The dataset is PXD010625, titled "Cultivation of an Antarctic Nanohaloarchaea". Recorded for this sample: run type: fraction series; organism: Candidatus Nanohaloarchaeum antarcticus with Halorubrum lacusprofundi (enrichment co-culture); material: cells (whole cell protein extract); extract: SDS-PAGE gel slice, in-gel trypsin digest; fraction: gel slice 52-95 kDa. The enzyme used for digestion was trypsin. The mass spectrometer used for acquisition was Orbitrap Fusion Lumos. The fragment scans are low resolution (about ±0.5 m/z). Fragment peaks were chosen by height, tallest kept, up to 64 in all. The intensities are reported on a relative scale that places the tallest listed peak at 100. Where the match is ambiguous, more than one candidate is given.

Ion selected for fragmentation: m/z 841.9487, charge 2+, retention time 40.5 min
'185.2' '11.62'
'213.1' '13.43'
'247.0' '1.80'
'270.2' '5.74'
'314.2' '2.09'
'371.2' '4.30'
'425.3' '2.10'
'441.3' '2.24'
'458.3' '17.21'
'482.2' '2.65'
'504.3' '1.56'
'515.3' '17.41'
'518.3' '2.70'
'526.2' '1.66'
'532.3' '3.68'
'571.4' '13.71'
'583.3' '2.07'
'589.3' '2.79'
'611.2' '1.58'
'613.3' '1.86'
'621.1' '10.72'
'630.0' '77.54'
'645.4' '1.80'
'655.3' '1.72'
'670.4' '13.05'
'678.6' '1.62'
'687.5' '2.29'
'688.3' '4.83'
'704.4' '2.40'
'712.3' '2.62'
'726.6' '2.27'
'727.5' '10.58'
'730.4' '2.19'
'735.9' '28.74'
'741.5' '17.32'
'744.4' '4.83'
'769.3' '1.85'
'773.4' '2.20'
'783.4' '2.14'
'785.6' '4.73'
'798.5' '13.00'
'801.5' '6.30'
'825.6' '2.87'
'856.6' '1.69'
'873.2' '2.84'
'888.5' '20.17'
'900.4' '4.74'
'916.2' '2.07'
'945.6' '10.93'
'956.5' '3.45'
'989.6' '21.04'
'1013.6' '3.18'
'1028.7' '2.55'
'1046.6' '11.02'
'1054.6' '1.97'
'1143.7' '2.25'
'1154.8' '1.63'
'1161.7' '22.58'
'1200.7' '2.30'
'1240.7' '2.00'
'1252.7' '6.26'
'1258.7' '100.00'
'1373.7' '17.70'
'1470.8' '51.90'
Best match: LVPDPD[Carbamidomethyl]TFAVLPWR (prob. 65%)
Measured neutral mass: 1681.883 Da
Peak identities: y3 +PWR at 458.3; y4 +L at 571.4; y5 +V at 670.4; y6 +A at 741.5; y7 +F at 888.5; y8 +T at 989.6; y9 +D[Carbamidomethyl] at 1161.7; y10 +P at 1258.7; y10 2+ at 630.0; y11 +D at 1373.7; y11 2+ at 687.5; y12 +P at 1470.8; y12 2+ at 735.9; y13 2+ +V at 785.6; b2 +LV at 213.1; b4 +PD at 425.3; b9 at 1013.6; y3-NH3 at 441.3; y9-H2O at 1143.7; y10-H2O at 1240.7; y10-H2O 2+ at 621.1; b5-H2O at 504.3; a2 at 185.2